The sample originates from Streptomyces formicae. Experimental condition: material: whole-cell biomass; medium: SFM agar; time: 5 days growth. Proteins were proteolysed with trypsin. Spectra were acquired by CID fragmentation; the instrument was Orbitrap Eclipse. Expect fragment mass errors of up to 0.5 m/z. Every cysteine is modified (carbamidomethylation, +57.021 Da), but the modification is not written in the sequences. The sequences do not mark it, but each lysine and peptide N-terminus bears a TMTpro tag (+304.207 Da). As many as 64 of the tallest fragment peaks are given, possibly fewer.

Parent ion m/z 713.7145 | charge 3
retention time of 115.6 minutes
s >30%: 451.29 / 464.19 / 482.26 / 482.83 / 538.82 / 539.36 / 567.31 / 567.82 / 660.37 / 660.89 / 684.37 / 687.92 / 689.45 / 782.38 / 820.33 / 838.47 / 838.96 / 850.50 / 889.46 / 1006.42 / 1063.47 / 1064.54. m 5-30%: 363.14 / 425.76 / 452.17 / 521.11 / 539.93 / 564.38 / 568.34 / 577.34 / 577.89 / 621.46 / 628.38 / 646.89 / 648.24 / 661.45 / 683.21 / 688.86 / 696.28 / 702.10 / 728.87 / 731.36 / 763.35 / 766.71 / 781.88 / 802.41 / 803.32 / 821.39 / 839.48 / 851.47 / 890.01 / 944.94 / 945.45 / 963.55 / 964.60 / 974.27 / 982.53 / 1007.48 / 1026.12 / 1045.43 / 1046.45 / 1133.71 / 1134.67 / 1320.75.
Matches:
* FVLGELLGWGDALTEGSA 90%
Modified residues: only the fixed ones; Calculated monoisotopic mass: 2138.1220 Da; Error: -0.2 ppm; Explained intensity: 32%; Backbone bonds with an ion: 11 of 17; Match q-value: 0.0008; From protein: site-specific DNA-methyltransferase (adenine-specific) (KY5_6035, A0A291QHY2); Position in protein: 86-103; Specificity: one end was not made by the enzyme; Residues whose order the peaks leave open: F1-E5, E15-G16, S17-A18
Labelled peaks:
b9²⁺: 660.89
b13²⁺: 838.96
y9: 820.33
b14²⁺: 889.46
y11: 1063.47
b5: 850.50
b12²⁺: 782.38
y10: 1006.42
y5: 464.19
y9 iso1: 821.39
b8: 1133.71
y10 iso1: 1007.48
b5 iso1: 851.47
b6: 963.55
y8: 763.35
b16²⁺: 982.53
y6: 577.34
y7: 648.24
y11-H2O: 1045.43
y4: 363.14